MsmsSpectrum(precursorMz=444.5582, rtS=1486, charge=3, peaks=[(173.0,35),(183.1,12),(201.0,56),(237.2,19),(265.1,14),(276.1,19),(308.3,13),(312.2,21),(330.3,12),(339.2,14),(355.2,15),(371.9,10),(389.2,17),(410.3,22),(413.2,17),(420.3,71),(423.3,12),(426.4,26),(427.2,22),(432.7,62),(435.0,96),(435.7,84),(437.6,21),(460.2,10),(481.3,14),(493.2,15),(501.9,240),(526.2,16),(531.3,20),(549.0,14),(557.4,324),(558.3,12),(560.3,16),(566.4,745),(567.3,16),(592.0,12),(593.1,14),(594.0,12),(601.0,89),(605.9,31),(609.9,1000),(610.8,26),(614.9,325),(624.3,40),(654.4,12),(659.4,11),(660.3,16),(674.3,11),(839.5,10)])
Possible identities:
#1 LSEYGQQLHEK (firm, 99%)
Modified residues: none; Formula: C58H90N16O20; Calculated monoisotopic mass: 1330.6517 Da; Precursor error: +0.8 ppm; Cleavages seen: 4 of 10; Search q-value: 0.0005; Observed mass: 1330.653 Da; Residues whose order the peaks leave open: G5-K11
Identified fragments:
m/z 173.0: a2
m/z 201.0: b2
m/z 312.2: b3-H2O
m/z 420.3: y7(2+)
m/z 501.9: y8(2+)
m/z 557.4: y9-H2O(2+)
m/z 566.4: y9(2+)
m/z 601.0: y10-H2O(2+)
m/z 609.9: y10(2+)

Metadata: Enzymatic digestion was performed using trypsin. These are CID spectra acquired on LTQ Orbitrap Velos. Low-resolution MS/MS; allow 0.5 m/z on fragment masses.